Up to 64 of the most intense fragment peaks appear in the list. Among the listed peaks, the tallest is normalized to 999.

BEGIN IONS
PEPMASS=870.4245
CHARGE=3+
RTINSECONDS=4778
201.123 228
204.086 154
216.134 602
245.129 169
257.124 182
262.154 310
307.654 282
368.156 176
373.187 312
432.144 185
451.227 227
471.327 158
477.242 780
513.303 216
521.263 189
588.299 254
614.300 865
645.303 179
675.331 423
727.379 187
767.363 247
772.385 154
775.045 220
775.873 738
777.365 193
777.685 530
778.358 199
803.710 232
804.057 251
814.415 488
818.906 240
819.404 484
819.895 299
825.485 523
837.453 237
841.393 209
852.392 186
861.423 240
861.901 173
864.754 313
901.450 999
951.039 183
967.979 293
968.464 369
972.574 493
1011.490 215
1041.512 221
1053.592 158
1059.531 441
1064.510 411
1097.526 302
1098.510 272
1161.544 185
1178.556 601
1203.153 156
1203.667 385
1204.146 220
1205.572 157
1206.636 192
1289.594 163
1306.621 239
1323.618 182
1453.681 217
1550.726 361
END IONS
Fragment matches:
ion	m/z
y2	262.154
y4	477.242
y5	614.300
y5++	307.654
y6	727.379
y7	814.415
y8	901.450
y8++	451.227
y9	1064.510
y10	1178.556
y11	1306.621
y12	1453.681
y13	1550.726
y13++	775.873
y17++	967.979
y18++	1011.490
y20++	1097.526
b2	201.123
b6	588.299
b7	675.331
b8	772.385
b11	1059.531
y2-NH3	245.129
y3-NH3	373.187
y11-NH3	1289.594
y11-NH3++	645.303
y13-NH3++	767.363
b11-H2O	1041.512
b11-H2O++	521.263
p-NH3+++	864.754
internal SK	216.134
Possible sequences:
1) SLSKGDSPVTSPFQNYSSIHSQSR	very high, 99%
Chemical formula: C111H173N33O40 | Monoisotopic mass: 2608.2518 Da | Cleavages seen: 16 of 23 | Protein's organism: Homo sapiens | Order not fixed by the main ion series: S1-L2, S3-K4, G5-D6, V9-S11, S21-Q22, S23-R24

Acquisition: The study covers Homo sapiens and Mus musculus. Digestion: trypsin. Spectra were acquired on Q Exactive.